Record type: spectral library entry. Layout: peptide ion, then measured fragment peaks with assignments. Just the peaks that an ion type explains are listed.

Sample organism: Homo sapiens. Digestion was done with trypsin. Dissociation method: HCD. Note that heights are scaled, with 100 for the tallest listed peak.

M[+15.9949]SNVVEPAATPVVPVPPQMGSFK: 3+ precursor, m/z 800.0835
129.104 2 y1-H2O
130.087 1 y1-NH3
141.104 3 internal PA-CO
147.114 2 y1
169.099 6 internal PA
169.135 51 internal PV-CO
171.078 4 b2-CH4SO
197.130 65 internal PV
226.120 3 internal PQ
235.077 12 b2
240.136 6 internal PAA
280.168 3 internal TPV-H2O
296.200 17 internal PVV
298.178 10 internal TPV
323.174 18 internal PPQ
341.185 7 internal PAAT
349.120 9 b3
397.699 3 y7++
420.195 3 a4
437.221 3 y8-H2O++
438.240 3 y4
446.227 59 y8++
448.190 21 b4
454.215 2 internal PPQM
519.297 2 internal PVPPQ
530.235 2 b5-NH3
537.310 3 internal PAATPV
547.258 11 b5
569.285 8 y5
658.293 4 b6-H2O
659.280 7 b6-NH3
676.303 25 b6
680.313 2 y6-NH3
697.342 2 y6
794.393 18 y7
826.388 2 b8-H2O
844.398 3 b8
873.431 7 y8-H2O
891.447 100 y8
998.468 15 b10-H2O
1016.483 9 b10
1087.568 47 y10
Probability: 99%

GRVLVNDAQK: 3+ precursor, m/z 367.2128
129.103 18 y1-H2O
130.087 3 y1-NH3
147.113 12 y1
197.103 6 b2-NH3
200.102 3 internal AQ
214.130 14 b2
230.077 15 internal ND
257.162 9 y2-H2O
258.145 15 y2-NH3
275.171 4 y2
285.204 10 a3
301.116 12 internal NDA
313.199 36 b3
346.208 20 y3
398.288 30 a4
426.282 100 b4
461.236 25 y4
497.357 13 a5
525.355 21 b5
558.254 23 y5-NH3
575.279 35 y5
657.319 3 y6-NH3
Probability: 99%

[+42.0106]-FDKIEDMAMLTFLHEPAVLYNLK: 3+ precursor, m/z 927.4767
110.071 34 imm(H)
120.080 44 imm(F)
129.102 100 y1-H2O
130.086 16 y1-NH3
136.075 33 imm(Y)
147.112 29 y1
162.091 25 a1
169.096 7 internal PA
171.112 52 internal AV
203.084 8 internal MA
231.112 20 internal TF-H2O
239.113 9 internal HE-CO
244.128 12 internal DK
249.122 7 internal TF
260.196 25 y2
267.108 31 internal HE
268.165 22 internal PAV
277.117 13 a2
277.154 7 internal LY
278.112 15 internal YN
287.102 35 b2-H2O
305.112 7 b2
318.110 16 internal DMA
357.211 13 y3-NH3
358.160 14 internal IED
374.239 31 y3
376.117 12 internal EDM
380.191 10 internal LHE
381.247 11 internal PAVL
391.196 19 internal LYN
398.216 8 internal FLH
415.196 56 b3-H2O
433.207 28 b3
447.153 17 internal EDMA
504.278 9 internal LYNL
520.273 10 y4-NH3
527.257 7 internal FLHE
528.281 30 b4-H2O
537.301 37 y4
546.290 20 b4
562.236 7 b9++
592.323 7 y10++
592.824 9 y10++ isotope
650.385 28 y5
657.320 9 b5-H2O
658.351 11 internal PAVLYN
749.453 16 y6
772.345 15 b6-H2O
900.511 8 y8-NH3
917.542 95 y8
923.420 7 b15-H2O++
974.427 12 b8-H2O
992.437 12 b8
1028.565 9 y9-H2O
1046.585 33 y9
1109.538 7 y19-NH3++
1183.642 51 y10
1296.725 16 y11
1443.793 16 y12
1544.832 11 y13
Probability: 99%

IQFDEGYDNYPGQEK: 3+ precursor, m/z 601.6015
101.071 7 imm(Q)
102.055 5 imm(E)
120.081 24 imm(F)
129.103 13 y1-H2O
130.086 4 y1-NH3
136.076 100 imm(Y)
147.113 8 y1
155.082 2 internal PG
186.087 1 internal GQ
225.124 4 b2-NH3
230.077 6 internal DN
235.108 2 internal FD-CO
242.150 18 b2
245.076 1 internal DE
258.145 4 y2-H2O
263.103 6 internal FD
276.157 2 y2
279.098 2 internal YD
279.648 17 y5++
283.140 7 internal PGQ
302.098 2 internal DEG
336.120 1 internal GYD
386.205 2 y3-H2O
387.185 2 y3-NH3
389.218 2 b3
393.141 2 internal YDN
404.211 2 y3
412.184 10 internal PGQE
449.164 2 internal FDEG
461.236 14 y4
504.242 4 b4
540.277 2 y5-H2O
541.267 2 y5-NH3
558.288 82 y5
615.281 2 b5-H2O
633.290 4 b5
672.297 1 b6-H2O
690.306 7 b6
721.349 7 y6
818.370 2 y7-NH3
835.390 5 y7
853.381 2 b7
933.401 8 y8-NH3
950.417 4 y8
968.388 2 b8
1065.400 1 b9-NH3
1082.446 2 b9
Probability: 99%

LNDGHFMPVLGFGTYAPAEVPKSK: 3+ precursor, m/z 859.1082
102.056 2 imm(E)
110.072 4 imm(H)
120.081 51 imm(F)
129.103 24 y1-H2O
130.087 2 y1-NH3
136.076 26 imm(Y)
147.113 5 y1
159.077 2 internal GT
169.097 7 internal AP
169.134 8 internal PV-CO
173.092 4 internal AE-CO
177.102 5 internal GF-CO
197.129 7 internal PV
201.087 12 internal AE
205.098 6 internal GF
226.155 11 internal PK
228.135 3 b2
234.145 10 y2
237.124 3 internal TY-CO
265.119 2 internal TY
298.140 11 internal PAE
310.212 2 internal PVL
363.166 2 internal GFGT
397.209 6 internal PAEV
419.245 6 y8-H2O++
428.251 44 y8++
441.283 6 y4-H2O
456.705 4 b8++
459.293 65 y4
463.770 11 y9++
506.241 2 b9++
537.242 5 b5
545.300 2 y10++
558.362 10 y5
591.294 14 b11++
595.826 2 y11++
624.337 2 y12++
664.828 3 b12++
684.311 10 b6
687.405 5 y6
688.866 2 y13-H2O++
734.855 7 b14-H2O++
735.356 7 b14-NH3++
743.860 10 b14++
758.446 8 y7
815.353 22 b7
853.108 3 parent-H2O+++
853.436 7 parent-NH3+++
855.495 100 y8
895.374 3 b8-NH3
926.533 31 y9
983.480 6 a9
1011.473 21 b9
1089.599 20 y10
1124.558 19 b10
1181.578 21 b11
1190.638 6 y11
1247.663 16 y12
1328.646 5 b12
1329.644 6 b12 isotope
1385.668 2 b13
1386.670 4 b13 isotope
1451.745 7 y14
Probability: 99%